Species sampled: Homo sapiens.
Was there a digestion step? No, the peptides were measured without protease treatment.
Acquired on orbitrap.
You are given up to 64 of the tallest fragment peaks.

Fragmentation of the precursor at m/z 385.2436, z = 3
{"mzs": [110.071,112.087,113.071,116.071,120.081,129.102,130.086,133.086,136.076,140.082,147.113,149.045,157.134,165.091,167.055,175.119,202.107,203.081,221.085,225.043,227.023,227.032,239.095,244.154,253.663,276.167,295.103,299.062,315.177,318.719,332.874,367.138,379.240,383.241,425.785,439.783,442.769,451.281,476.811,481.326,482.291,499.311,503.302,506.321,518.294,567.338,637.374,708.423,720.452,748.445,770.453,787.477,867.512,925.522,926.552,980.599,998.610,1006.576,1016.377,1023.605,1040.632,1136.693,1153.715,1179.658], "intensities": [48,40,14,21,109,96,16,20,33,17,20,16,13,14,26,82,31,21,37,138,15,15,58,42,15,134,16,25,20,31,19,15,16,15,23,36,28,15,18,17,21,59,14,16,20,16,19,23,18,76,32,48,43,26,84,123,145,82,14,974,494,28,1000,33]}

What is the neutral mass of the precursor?
1152.709 Da, obtained as 3 × (m/z − 1.00728).

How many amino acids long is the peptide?
9 residues in total.

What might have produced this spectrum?
IPRIRIETR (prob. 0.98)

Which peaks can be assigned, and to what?
112.087 imm(R-NH3) | 175.119 y1 | 276.167 y2 | 318.719 b5²⁺ | 379.240 p-H2O³⁺ | 439.783 b7²⁺ | 518.294 y4 | 770.453 y6-NH3 | 787.477 y6 | 926.552 y7-NH3 | 1023.605 y8-NH3 | 1040.632 y8 | 1153.715 p

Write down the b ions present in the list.
b5 and b7.

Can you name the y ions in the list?
y1, y2, y4, y6 and y8.

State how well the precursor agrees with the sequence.
The theoretical m/z is 385.2437, which gives an error of -0.1 ppm.

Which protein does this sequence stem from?
Exosome complex exonuclease RRP44 (DIS3, Q9Y2L1), residues 380 to 388.